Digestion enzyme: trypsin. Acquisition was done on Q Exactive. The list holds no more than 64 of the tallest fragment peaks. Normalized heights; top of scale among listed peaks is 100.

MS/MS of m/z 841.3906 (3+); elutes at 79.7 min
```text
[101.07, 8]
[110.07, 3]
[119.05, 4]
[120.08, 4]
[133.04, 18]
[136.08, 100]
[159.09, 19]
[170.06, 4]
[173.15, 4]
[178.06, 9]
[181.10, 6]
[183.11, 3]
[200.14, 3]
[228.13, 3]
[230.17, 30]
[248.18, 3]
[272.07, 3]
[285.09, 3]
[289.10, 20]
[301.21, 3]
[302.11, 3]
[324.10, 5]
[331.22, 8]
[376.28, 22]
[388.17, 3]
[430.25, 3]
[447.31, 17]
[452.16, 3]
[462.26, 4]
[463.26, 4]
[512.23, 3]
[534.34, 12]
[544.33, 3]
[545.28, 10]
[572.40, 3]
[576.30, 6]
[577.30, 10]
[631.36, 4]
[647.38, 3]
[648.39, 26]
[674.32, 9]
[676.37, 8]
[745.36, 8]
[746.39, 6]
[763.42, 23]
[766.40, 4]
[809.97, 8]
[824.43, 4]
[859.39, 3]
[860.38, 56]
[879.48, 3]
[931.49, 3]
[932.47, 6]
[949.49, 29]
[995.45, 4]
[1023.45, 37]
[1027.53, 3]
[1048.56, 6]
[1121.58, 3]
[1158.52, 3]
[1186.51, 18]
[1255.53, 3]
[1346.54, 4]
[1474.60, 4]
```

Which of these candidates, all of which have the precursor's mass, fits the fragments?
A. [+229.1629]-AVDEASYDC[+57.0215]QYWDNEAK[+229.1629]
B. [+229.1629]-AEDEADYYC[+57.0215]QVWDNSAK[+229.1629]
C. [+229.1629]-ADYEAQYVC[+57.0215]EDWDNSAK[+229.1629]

B: [+229.1629]-AEDEADYYC[+57.0215]QVWDNSAK[+229.1629].

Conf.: 0.99
Ion assignments:
Q immonium	101.07
C(cam) immonium	133.04
Y immonium	136.08
W immonium	159.09
int. QV-CO	200.14
int. QV	228.13
cleaved tag	230.17
int. C[+57.0215]Q	289.10
b1	301.21
int. WD	302.11
int. YC[+57.0215]	324.10
y1	376.28
int. C[+57.0215]QV	388.17
b2	430.25
y2	447.31
int. YC[+57.0215]Q	452.16
y3	534.34
b3	545.28
y4-NH3	631.36
y4	648.39
b4	674.32
b5	745.36
y5-NH3	746.39
y5	763.42
b6	860.38
y6-H2O	931.49
y6-NH3	932.47
y6	949.49
a7	995.45
b7	1023.45
y7	1048.56
a8	1158.52
b8	1186.51
b9	1346.54
b10	1474.60